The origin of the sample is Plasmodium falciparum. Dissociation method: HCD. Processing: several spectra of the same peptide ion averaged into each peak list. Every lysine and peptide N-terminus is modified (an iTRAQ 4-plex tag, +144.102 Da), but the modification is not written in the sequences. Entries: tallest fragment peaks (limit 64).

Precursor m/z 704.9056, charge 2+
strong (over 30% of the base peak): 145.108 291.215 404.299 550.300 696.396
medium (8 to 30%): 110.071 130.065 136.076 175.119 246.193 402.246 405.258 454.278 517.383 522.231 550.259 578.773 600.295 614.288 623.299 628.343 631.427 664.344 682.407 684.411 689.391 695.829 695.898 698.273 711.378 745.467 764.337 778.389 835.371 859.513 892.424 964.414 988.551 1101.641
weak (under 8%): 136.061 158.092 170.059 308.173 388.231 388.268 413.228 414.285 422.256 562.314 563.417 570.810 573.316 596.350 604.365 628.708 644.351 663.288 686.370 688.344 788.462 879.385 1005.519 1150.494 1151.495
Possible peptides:
1. YLENNNILK	very high, 99%
Mods: only the fixed ones
Molecular formula: C58[13C]6H105N15[15N]2O18
Calculated monoisotopic mass: 1407.7965 Da
Share of listed intensity explained: 49%
Stretches of unproven order: none
Peak assignments: 291.215 = y1; 404.299 = y2; 145.108 = whole tag; 550.300 = b3; 696.396 = precursor-NH3^2+; 136.076 = imm Y; 892.424 = b6; 517.383 = y3; 745.467 = y5; 631.427 = y4; 988.551 = y7; 859.513 = y6; 664.344 = b4; 695.898 = precursor-H2O^2+; 778.389 = b5; 1101.641 = y8; 1005.519 = b7; 308.173 = b1